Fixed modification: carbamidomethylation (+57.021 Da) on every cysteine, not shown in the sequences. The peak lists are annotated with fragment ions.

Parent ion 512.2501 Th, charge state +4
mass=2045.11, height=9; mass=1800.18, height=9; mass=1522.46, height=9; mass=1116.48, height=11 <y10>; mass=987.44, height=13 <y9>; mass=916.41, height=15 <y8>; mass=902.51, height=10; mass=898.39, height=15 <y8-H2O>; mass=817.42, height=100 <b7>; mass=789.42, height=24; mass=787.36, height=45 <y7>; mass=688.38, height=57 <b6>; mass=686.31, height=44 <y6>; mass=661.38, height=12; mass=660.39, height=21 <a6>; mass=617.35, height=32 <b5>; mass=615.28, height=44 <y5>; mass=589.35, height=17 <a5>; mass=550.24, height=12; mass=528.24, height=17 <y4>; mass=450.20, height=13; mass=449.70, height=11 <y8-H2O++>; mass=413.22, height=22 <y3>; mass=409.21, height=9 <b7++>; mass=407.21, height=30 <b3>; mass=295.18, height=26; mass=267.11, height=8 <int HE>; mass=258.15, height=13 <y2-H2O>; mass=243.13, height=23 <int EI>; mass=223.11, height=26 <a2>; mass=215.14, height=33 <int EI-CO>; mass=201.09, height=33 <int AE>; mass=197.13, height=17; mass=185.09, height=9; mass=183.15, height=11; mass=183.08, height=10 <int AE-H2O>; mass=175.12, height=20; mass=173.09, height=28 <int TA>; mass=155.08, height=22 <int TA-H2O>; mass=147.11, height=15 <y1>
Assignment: SYRPLAEIEAETASDHEK - confident
Calculated mass: 2044.9702 Da
Precursor error: +0.6 ppm
Share of listed intensity explained: 80%
Cleavages seen: 13 of 17
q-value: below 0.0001
Source protein: Autophagy-related protein 6 (FUG_LOCUS541959, A0A2H3H9P1)
Location: 85-102
Taxon: Gibberella zeae
Order taken from the database: S1-R3, P4-L5, H16-E17

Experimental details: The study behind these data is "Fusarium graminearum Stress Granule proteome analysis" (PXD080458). Organism of origin: Fusarium graminearum. Conditions of this sample: extract: stress granule-enriched fraction. For digestion, trypsin was used. Instrument for these spectra: Q Exactive.